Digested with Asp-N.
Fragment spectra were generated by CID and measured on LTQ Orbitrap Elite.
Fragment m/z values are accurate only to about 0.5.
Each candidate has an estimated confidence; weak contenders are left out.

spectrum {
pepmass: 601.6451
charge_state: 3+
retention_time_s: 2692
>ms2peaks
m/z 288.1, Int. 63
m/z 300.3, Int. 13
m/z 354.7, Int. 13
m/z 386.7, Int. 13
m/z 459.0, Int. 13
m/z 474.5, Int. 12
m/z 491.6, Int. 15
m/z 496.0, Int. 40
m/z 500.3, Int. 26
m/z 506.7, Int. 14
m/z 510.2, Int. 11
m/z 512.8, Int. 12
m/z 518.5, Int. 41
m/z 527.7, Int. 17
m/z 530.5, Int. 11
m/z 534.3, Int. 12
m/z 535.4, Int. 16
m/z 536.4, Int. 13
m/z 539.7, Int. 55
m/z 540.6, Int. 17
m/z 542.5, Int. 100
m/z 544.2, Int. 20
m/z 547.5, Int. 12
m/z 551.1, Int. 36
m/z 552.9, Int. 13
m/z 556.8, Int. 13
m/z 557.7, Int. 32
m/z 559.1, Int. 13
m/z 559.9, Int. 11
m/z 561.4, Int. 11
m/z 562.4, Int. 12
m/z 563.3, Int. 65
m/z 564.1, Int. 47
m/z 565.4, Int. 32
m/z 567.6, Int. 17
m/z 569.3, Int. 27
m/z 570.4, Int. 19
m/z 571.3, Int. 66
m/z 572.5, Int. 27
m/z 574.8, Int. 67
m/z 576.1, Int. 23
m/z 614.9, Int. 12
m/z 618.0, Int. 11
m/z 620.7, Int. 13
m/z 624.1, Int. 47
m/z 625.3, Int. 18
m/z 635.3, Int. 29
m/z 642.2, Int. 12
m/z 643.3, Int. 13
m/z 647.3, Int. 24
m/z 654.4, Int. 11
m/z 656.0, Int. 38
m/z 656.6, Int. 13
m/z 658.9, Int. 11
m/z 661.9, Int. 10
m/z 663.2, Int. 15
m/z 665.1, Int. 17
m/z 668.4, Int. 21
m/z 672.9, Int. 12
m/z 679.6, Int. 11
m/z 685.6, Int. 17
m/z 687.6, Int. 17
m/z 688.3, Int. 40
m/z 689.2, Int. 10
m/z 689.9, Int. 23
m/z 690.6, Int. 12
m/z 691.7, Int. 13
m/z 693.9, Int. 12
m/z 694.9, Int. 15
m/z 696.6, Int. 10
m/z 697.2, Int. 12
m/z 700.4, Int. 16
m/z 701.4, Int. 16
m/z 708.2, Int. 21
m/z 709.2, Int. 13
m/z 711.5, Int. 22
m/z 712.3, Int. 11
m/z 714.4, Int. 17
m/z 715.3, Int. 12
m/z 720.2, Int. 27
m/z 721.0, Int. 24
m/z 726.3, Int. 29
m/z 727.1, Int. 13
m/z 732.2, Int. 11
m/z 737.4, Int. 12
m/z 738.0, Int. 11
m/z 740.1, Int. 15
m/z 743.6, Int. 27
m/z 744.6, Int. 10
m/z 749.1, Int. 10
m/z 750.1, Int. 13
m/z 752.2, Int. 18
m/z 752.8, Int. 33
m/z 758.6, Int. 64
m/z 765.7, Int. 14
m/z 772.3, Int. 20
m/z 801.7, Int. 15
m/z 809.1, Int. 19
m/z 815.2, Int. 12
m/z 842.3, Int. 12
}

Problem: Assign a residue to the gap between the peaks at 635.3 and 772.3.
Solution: The distance between the peaks is 137.0, which fits the residue mass of histidine (H), 137.1.

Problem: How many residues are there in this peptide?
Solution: Residues: 15.

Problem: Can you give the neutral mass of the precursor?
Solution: The expression (m/z − 1.00728) × 3 evaluates to 1801.913 Da.

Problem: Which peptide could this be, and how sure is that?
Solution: DAIEKKQFAHAM[Oxidation]ELR, probability 99%

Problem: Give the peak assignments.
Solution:
ion	m/z
y(2)	288.1
y(5)	635.3
y(6)	772.3
y(8)++	496.0
y(10)++	624.1
y(11)++	688.3
y(12)++	752.8
y(13)++	809.1
y(13)+++	539.7
y(14)+++	563.3
b(12)++	693.9
b(13)++	758.6